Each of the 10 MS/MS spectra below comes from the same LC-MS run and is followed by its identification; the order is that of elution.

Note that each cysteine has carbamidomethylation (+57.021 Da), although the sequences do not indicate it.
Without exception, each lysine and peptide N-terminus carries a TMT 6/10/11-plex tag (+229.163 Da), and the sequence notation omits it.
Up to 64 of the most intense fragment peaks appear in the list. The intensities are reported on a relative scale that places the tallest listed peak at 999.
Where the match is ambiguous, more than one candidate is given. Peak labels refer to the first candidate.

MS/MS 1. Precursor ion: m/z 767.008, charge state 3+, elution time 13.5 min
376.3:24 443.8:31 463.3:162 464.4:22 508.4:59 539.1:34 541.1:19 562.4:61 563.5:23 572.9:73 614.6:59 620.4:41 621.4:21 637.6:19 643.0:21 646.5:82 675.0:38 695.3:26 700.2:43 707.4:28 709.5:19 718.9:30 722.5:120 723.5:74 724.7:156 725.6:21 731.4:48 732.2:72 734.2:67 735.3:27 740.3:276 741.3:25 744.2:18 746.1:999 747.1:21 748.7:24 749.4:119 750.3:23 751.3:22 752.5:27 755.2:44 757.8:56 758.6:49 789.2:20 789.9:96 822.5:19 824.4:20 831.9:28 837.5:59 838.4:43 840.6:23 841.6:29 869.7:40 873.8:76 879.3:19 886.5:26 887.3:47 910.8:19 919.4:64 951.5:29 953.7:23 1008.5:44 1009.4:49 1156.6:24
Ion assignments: 376.3: y1, 463.3: y2, 464.4: y2 13C, 562.4: y3, 563.5: y3 13C, 572.9: b7++, 620.4: b3, 621.4: b3 13C, 646.5: b8++, 675.0: b9++, 707.4: y10++, 722.5: y4, 723.5: y4 13C, 731.4: b4-H2O, 749.4: b4, 750.3: b4 13C, 837.5: y5, 886.5: b5, 951.5: y6, 1008.5: y7
ID: NM(+15.99)EEHEEM(+15.99)GNDCVSK (prob. 99%)

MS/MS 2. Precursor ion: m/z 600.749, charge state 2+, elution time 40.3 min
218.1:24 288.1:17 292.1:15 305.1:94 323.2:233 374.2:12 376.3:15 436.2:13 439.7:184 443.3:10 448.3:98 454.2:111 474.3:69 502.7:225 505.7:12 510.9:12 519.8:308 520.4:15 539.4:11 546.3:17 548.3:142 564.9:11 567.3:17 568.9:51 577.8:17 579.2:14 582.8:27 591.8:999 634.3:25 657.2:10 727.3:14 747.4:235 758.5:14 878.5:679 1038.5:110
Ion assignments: 305.1: y3-H2O, 323.2: y3, 454.2: y4, 474.3: b2, 591.8: parent-H2O++, 634.3: b3, 747.4: b4, 878.5: b5, 1038.5: b6
ID: DECLMCGS (prob. 99%)

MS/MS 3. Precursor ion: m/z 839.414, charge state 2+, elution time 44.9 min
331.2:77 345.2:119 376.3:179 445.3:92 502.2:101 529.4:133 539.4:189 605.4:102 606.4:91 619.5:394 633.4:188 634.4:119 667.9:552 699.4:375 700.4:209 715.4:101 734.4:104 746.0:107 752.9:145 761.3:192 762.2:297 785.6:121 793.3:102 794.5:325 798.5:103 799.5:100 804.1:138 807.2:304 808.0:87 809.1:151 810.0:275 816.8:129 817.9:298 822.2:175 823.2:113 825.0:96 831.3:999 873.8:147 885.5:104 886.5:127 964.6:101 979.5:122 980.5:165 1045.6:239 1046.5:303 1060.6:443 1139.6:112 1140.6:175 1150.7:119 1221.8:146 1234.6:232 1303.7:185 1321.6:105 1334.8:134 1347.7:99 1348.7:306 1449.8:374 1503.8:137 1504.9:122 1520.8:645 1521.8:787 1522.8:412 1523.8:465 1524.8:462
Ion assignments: 331.2: b1, 376.3: y1, 445.3: b2, 502.2: b3, 539.4: y2, 605.4: a4, 633.4: b4, 699.4: y3, 700.4: y3 13C, 793.3: b5, 798.5: y4, 885.5: y5, 979.5: b7, 1045.6: y6, 1139.6: b8, 1347.7: y9
ID: TNGMCSVCYK (prob. 99%)

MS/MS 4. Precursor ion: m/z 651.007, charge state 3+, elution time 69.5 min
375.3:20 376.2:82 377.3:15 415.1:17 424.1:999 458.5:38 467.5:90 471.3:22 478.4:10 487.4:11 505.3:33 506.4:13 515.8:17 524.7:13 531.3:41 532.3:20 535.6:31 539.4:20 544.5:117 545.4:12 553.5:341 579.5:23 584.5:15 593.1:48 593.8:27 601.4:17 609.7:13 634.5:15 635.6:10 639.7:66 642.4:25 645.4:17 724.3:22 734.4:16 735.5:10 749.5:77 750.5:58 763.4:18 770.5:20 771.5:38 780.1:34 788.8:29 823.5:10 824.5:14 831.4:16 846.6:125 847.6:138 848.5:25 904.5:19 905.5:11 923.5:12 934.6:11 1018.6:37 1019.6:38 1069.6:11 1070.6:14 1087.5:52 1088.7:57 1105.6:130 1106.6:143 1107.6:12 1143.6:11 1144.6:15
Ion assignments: 375.3: y4++, 376.2: y1, 377.3: y1 13C, 424.1: y5++, 467.5: y6++, 505.3: y2, 506.4: y2 13C, 544.5: b8-H2O++ or y8-NH3++, 553.5: b8++, 749.5: y4, 846.6: y5, 847.6: b5, 848.5: b5 13C, 1018.6: b7, 1105.6: b8
ID: QESCLGNSPPFEK (prob. 99%)

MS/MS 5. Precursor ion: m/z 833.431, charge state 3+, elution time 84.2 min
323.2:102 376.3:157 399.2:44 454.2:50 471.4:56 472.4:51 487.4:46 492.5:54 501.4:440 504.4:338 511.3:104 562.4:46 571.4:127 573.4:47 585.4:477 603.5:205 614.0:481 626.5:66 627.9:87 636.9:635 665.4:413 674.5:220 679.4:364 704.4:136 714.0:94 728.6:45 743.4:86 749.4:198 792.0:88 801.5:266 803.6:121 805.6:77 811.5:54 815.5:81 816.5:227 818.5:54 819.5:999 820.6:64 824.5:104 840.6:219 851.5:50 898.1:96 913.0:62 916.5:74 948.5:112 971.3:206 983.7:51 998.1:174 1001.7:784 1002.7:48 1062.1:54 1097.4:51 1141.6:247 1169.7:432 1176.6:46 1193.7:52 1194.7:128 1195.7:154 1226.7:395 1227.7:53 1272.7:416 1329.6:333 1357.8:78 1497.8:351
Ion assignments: 376.3: y1, 487.4: y2-NH3, 501.4: y7++, 504.4: y2, 571.4: b9++, 573.4: b4, 585.4: y9++ or y3-H2O, 603.5: y3, 614.0: y10++, 627.9: b10-H2O++, 636.9: b10++, 665.4: b11++, 674.5: y4, 679.4: y11++, 704.4: b5, 714.0: b12++, 743.4: y12++, 749.4: b13++, 792.0: y13++, 801.5: b6-H2O, 803.6: y5, 819.5: b6, 820.6: b6 13C, 840.6: y14++, 898.1: y15++, 913.0: b16++, 916.5: b7, 948.5: b17++, 983.7: y7-H2O, 998.1: b18++, 1001.7: y7, 1002.7: y7 13C, 1062.1: b19++, 1141.6: b9, 1169.7: y9, 1226.7: y10, 1227.7: y10 13C, 1272.7: b10, 1329.6: b11, 1357.8: y11, 1497.8: b13
ID: GSAQMDPPQMGPAPTEAVQK (prob. 99%)

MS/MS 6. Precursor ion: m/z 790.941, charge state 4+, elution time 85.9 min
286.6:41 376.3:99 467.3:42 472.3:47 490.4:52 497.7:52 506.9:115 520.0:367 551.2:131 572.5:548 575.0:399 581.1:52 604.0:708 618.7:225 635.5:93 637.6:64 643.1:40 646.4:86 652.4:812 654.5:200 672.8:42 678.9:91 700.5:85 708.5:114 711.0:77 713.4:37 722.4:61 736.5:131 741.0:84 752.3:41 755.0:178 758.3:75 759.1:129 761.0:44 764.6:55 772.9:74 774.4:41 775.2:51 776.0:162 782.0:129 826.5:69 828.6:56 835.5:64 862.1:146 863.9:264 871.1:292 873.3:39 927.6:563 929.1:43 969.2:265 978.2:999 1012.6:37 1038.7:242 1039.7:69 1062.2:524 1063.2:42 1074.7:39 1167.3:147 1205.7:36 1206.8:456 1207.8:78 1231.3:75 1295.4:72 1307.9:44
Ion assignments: 376.3: y1, 506.9: b8++, 520.0: y7++, 572.5: y3, 604.0: y9++, 654.5: y10++, 700.5: y4, 711.0: y11++, 776.0: b14-H2O++, 826.5: b15-H2O++, 828.6: y5, 835.5: b15++, 862.1: b16-H2O++, 871.1: b16++, 927.6: b17++, 969.2: b18-H2O++, 978.2: b18++, 1012.6: b8, 1038.7: y7, 1039.7: y7 13C, 1062.2: b20++, 1167.3: b22++, 1206.8: y9, 1207.8: y9 13C, 1295.4: b24++, 1307.9: y10
ID: ASHSANSQPSATTVTAITPAPIQQPVK (prob. 90%)

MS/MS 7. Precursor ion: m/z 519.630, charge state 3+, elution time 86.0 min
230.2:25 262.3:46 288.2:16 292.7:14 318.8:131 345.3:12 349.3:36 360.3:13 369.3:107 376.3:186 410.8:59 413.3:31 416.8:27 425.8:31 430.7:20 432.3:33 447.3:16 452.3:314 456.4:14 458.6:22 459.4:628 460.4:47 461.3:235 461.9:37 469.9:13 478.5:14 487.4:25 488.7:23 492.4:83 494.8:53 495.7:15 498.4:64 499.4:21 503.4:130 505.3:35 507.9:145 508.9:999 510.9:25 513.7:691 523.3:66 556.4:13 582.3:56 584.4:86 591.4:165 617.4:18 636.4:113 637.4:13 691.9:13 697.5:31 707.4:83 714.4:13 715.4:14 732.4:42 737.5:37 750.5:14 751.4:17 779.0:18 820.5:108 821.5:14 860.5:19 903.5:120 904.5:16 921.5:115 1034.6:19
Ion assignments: 262.3: y2++, 318.8: y3++, 369.3: y4++, 376.3: y1, 410.8: b5++, 416.8: y5-H2O++, 425.8: y5++, 452.3: b6-H2O++, 461.3: b6++, 505.3: y2-H2O, 508.9: b7-H2O++, 513.7: parent-H2O+++, 523.3: y2, 582.3: b8-H2O++, 591.4: b8++, 636.4: y3, 637.4: y3 13C, 707.4: b4, 737.5: y4, 820.5: b5, 821.5: b5 13C, 903.5: b6-H2O, 904.5: b6-H2O 13C, 921.5: b6, 1034.6: b7
ID: NYAELTIM(+15.99)K (prob. 99%)

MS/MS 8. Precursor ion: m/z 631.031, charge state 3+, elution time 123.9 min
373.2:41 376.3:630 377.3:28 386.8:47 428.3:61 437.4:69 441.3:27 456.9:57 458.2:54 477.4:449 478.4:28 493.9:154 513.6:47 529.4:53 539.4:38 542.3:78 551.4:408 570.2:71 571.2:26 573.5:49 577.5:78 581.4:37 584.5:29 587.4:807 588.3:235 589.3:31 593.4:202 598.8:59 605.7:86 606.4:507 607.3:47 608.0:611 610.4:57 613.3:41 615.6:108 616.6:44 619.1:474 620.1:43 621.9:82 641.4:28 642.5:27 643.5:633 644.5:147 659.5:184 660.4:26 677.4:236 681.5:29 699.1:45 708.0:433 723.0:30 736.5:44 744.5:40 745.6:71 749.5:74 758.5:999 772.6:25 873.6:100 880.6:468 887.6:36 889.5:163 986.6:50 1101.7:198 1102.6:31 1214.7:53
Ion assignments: 376.3: y1, 377.3: y1 13C, 428.3: b6-H2O++, 437.4: b6++, 477.4: y2, 478.4: y2 13C, 493.9: b7++, 551.4: b8++, 573.5: b3, 606.4: y3, 607.3: y3 13C, 608.0: b9++, 615.6: y9-H2O++, 643.5: b10++, 659.5: y4-H2O, 677.4: y4, 708.0: b11++, 745.6: b5, 758.5: b12++, 772.6: y5-H2O, 873.6: b6, 887.6: y6-H2O, 986.6: b7, 1101.7: b8, 1102.6: b8 13C, 1214.7: b9
ID: ETLATQLDLAETK (prob. 99%)

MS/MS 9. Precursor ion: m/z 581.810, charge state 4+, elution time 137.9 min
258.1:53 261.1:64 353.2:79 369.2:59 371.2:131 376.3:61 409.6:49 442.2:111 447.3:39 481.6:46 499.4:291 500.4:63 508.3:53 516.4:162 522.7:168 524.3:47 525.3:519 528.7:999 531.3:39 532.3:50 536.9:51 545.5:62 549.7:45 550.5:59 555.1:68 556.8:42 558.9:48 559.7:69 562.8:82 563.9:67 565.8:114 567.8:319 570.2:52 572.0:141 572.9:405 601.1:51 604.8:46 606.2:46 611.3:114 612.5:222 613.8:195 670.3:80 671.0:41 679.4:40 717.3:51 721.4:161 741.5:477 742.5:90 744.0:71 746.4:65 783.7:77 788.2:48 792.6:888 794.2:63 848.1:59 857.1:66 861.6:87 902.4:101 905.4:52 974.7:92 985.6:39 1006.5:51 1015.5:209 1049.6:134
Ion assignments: 499.4: b3, 500.4: b3 13C, 524.3: y4, 528.7: y14+++, 545.5: y10++, 611.3: y5, 612.5: b4, 613.8: y11++, 741.5: b5, 742.5: b5 13C, 744.0: y13++, 792.6: y14++, 857.1: y15++, 985.6: b7
ID: GVLLEPFIHQVGGHSSMMR (prob. 99%)

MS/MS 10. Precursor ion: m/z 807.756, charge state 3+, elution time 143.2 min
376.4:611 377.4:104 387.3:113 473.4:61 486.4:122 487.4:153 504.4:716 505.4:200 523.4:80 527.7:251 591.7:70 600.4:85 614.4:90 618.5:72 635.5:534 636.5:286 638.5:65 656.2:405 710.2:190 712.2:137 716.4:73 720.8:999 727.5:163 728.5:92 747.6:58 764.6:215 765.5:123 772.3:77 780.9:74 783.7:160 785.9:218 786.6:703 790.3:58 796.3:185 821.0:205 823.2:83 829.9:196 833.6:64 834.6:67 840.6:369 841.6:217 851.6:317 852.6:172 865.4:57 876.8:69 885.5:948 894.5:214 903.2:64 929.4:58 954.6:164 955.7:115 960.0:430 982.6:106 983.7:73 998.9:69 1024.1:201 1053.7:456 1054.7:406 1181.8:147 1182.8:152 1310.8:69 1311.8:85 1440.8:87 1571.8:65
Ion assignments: 376.4: y1, 377.4: y1 13C, 486.4: b2, 487.4: y2-NH3, 504.4: y2, 505.4: y2 13C, 591.7: b8++, 614.4: b3, 618.5: y3-NH3, 635.5: y3, 636.5: y3 13C, 656.2: b9++, 720.8: b10++, 727.5: b4, 728.5: b4 13C, 747.6: y4-NH3, 764.6: y4, 765.5: y4 13C, 785.9: b11++, 833.6: y5-H2O, 834.6: y5-NH3, 840.6: b5, 841.6: b5 13C, 851.6: y5, 852.6: y5 13C, 954.6: b6, 955.7: b6 13C, 960.0: b14++, 982.6: y6, 983.7: y6 13C, 1053.7: b7, 1181.8: b8, 1310.8: b9
ID: QQQLLNVQEEMSEMQK (prob. 99%)

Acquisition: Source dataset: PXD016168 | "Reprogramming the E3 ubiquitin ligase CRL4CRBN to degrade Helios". In terms of species, the sample is from Homo sapiens. Conditions of this sample: run type: fraction series; strain: Jurkat; material: cells; health: T-cell acute lymphoblastic leukemia cell line; time: 4 hours; tmt channels: vehicle (DMSO) x3, ALV1 1 µM, ALV2 1 µM; fraction: 11. Digest: trypsin. MS instrument: Orbitrap Fusion Lumos | fragmentation: CID. Fragments were measured at unit resolution, so match them within 0.5 m/z.